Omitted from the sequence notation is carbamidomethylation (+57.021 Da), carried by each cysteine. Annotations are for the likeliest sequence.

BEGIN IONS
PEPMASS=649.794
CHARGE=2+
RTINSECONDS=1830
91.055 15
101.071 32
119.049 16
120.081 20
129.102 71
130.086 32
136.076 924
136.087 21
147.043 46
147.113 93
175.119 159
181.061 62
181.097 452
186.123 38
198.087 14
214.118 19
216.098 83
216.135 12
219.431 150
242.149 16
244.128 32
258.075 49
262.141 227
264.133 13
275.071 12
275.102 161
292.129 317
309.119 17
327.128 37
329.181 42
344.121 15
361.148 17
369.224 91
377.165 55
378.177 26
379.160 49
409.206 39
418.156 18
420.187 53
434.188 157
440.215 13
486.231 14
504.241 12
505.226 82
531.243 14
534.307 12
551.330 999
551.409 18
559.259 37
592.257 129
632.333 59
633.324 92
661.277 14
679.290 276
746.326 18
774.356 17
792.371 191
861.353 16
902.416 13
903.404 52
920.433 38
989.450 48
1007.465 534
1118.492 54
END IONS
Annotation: 147.113 [y1], 262.141 [y2], 377.165 [y3], 434.188 [y4], 505.226 [y5], 592.257 [y6], 679.290 [y7], 792.371 [y8], 920.433 [y9], 1007.465 [y10], 504.241 [y10++], 292.129 [b2], 379.160 [b3], 129.102 [y1-H2O], 130.086 [y1-NH3], 244.128 [y2-H2O], 661.277 [y7-H2O], 774.356 [y8-H2O], 902.416 [y9-H2O], 903.404 [y9-NH3], 989.450 [y10-H2O], 1118.492 [y11-NH3], 559.259 [y11-H2O++], 275.102 [b2-NH3], 361.148 [b3-H2O], 264.133 [a2], 198.087 [int. QS-H2O], 216.098 [int. QS], 242.149 [int. QL], 329.181 [int. SQL], 101.071 [Imm-Q], 136.076 [Imm-Y]
Possible sequences:
#1 YQSQLSSAGDDK | 99%
Modified residues: none
Share of listed intensity explained: 59%
Cleavages seen: 10 of 11
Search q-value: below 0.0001
Protein: ATP synthase F(1) complex subunit delta, mitochondrial (ATPsyndelta, Q9W2X6)
Location: 126-137
Organism: Drosophila melanogaster
Residues whose order the peaks leave open: Y1-Q2

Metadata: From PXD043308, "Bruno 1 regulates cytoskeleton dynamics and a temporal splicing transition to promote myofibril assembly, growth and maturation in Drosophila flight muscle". Species sampled: Drosophila melanogaster. The sample was digested using trypsin. The instrument was Q Exactive HF, and the fragmentation method was HCD.